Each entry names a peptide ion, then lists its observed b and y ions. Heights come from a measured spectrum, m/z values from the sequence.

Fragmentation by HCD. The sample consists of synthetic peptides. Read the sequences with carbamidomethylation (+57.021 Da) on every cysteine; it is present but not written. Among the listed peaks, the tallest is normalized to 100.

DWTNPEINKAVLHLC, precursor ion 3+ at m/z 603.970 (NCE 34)
[179.05,21] y1
[292.13,31] y2
[302.11,48] b2
[403.16,7] b3
[420.74,2] y7^2+
[429.19,26] y3
[477.76,3] y8^2+
[517.20,1] b4
[534.31,6] y9^2+
[542.28,14] y4
[598.83,5] y10^2+
[641.34,9] y5
[647.35,100] y11^2+
[704.37,18] y12^2+
[712.38,16] y6
[754.90,33] y13^2+
[759.89,1] b13^2+
[840.48,5] y7
[954.52,11] y8
[1067.60,6] y9
[1196.65,2] y10
[1293.70,5] y11

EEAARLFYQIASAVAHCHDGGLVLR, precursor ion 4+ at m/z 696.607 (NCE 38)
[175.12,69] y1
[259.09,21] b2
[288.20,19] y2
[433.75,13] y8^2+
[513.76,24] y9^2+
[557.27,13] b5
[582.29,90] y10^2+
[614.40,95] y6
[617.81,54] y11^2+
[667.34,40] y12^2+
[670.35,24] b6
[702.86,32] y13^2+
[729.43,38] y7
[746.38,65] y14^2+
[781.90,97] y15^2+
[817.42,34] b7
[838.44,32] y16^2+
[866.48,100] y8
[980.48,42] b8
[1026.51,88] y9
[1108.54,55] b9
[1163.57,46] y10
[1234.61,39] y11

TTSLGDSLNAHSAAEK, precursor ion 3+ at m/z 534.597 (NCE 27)
[147.11,6] y1
[203.10,36] b2
[276.16,3] y2
[290.13,4] b3
[321.66,2] y6^2+
[347.19,3] y3
[403.22,1] b4
[414.20,3] y8^2+
[418.23,2] y4
[470.75,3] y9^2+
[505.26,9] y5
[514.26,43] y10^2+
[549.26,1] b11^2+
[571.78,11] y11^2+
[575.27,1] b6
[592.78,1] b12^2+
[600.29,83] y12^2+
[642.32,9] y6
[656.83,29] y13^2+
[700.34,100] y14^2+
[713.36,6] y7
[750.87,6] y15^2+
[827.40,9] y8
[940.48,3] y9
[1027.52,3] y10
[1142.54,1] y11
[1199.57,5] y12

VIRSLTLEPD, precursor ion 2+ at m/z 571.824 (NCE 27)
[134.04,2] y1
[213.16,1] b2
[231.10,100] y2
[335.72,1] b6^2+
[360.14,1] y3
[369.26,1] b3
[392.26,1] b7^2+
[456.29,1] b4
[456.78,1] b8^2+
[473.22,1] y4
[505.31,1] b9^2+
[569.38,1] b5
[574.27,1] y5
[670.42,3] b6
[783.51,7] b7
[912.55,61] b8
[930.49,1] y8

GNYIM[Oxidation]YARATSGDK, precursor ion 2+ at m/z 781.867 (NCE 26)
[147.11,44] y1
[172.07,27] b2
[262.14,17] y2
[319.16,27] y3
[335.14,100] b3
[406.19,49] y4
[448.22,28] b4
[507.24,14] y5
[558.26,22] y10^2+
[578.28,11] y6
[595.25,8] b5
[614.80,47] y11^2+
[696.33,59] y12^2+
[734.38,28] y7
[753.36,10] y13^2+
[805.42,35] y8
[968.48,51] y9
[1115.52,60] y10
[1157.54,24] b10
[1228.60,20] y11
[1244.57,13] b11
[1416.62,35] b13

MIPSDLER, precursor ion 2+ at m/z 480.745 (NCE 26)
[175.12,2] y1
[245.13,14] b2
[358.68,100] y6^2+
[415.22,1] y7^2+
[417.25,3] y3
[532.27,5] y4
[619.30,11] y5
[716.36,87] y6
[829.44,1] y7

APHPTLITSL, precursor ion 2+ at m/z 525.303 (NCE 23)
[110.07,1] imm H
[132.10,34] y1
[169.10,1] b2
[219.13,100] y2
[306.16,7] b3
[309.17,1] b6^2+
[320.18,37] y3
[365.72,5] b7^2+
[403.21,1] b4
[416.24,13] b8^2+
[433.27,4] y4
[459.76,12] b9^2+
[489.78,1] y9^2+
[504.26,2] b5
[617.34,15] b6
[730.42,77] b7
[744.45,3] y7
[831.47,78] b8
[918.50,37] b9

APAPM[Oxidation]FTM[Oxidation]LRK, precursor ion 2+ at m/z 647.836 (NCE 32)
[147.11,23] y1
[169.10,46] b2
[240.13,33] b3
[303.21,8] y2
[479.75,9] y7^2+
[528.27,100] y8^2+
[574.78,9] b10^2+
[612.32,22] y10^2+
[811.45,16] y6
[1055.54,26] y8
[1126.57,11] y9

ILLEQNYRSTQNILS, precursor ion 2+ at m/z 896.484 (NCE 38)
[106.05,1] y1
[219.13,7] y2
[227.18,100] b2
[340.26,13] b3
[469.30,4] b4
[559.30,2] b9^2+
[874.47,2] b7
[918.50,3] y8
[1030.57,5] b8
[1081.56,3] y9
[1195.61,6] y10
[1218.65,6] b10
[1323.67,6] y11
[1346.71,6] b11
[1452.71,5] y12
[1460.75,15] b12
[1565.79,6] y13

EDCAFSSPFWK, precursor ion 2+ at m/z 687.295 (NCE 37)
[147.11,21] y1
[245.08,13] b2
[333.19,95] y2
[405.11,21] b3
[476.14,2] b4
[480.26,17] y3
[577.31,100] y4
[664.35,30] y5
[751.38,53] y6
[898.45,53] y7
[969.48,26] y8
[1129.51,5] y9

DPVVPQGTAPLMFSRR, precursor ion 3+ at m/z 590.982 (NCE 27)
[175.12,1] y1
[213.09,3] b2
[312.16,22] b3
[411.22,8] b4
[489.27,1] y8^2+
[568.31,2] y10^2+
[632.33,2] y11^2+
[680.86,100] y12^2+
[730.40,13] y13^2+
[779.93,4] y14^2+